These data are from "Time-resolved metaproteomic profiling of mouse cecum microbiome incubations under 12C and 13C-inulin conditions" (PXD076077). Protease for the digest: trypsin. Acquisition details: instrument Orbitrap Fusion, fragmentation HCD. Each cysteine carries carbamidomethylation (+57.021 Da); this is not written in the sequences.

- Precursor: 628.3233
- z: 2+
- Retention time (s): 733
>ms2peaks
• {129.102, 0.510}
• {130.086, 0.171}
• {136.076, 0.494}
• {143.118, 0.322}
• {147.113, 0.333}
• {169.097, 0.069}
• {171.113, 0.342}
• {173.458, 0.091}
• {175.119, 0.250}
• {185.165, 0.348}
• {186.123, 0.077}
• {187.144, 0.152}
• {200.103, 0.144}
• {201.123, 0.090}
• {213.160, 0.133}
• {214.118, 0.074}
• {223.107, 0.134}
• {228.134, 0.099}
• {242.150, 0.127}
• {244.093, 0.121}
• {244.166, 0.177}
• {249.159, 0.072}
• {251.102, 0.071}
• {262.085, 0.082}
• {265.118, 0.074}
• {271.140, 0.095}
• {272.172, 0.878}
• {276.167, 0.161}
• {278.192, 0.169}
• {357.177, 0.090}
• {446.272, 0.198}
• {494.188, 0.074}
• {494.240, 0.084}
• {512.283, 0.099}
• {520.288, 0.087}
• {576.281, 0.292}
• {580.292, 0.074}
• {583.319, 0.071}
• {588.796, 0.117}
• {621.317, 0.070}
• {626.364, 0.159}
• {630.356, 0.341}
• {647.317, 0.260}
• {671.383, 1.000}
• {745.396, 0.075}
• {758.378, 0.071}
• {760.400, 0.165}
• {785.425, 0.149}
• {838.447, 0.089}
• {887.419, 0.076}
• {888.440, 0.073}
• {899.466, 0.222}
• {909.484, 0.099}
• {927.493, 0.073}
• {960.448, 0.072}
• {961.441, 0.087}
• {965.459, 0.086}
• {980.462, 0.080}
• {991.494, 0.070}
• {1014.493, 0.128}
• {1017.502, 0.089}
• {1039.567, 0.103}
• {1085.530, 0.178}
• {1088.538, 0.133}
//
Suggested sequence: VAADNNPQGLTR [99%]
Formula: C51H86N18O19
Theoretical neutral mass: 1254.6317 Da
Explained intensity: 29%
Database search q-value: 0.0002
Assigned peaks:
y1	175.119
y2	276.167
y4	446.272
y6	671.383
y7	785.425
y8	899.466
y9	1014.493
y10	1085.530
b2	171.113
b3	242.150
b4	357.177
a2	143.118
Probably mixed in: YSNEIAPAM[+15.9949]NK (2+, m/z 627.30): y1 147.113, b2 251.102, b4 494.188, y5 576.281, y6 647.317, y7 760.400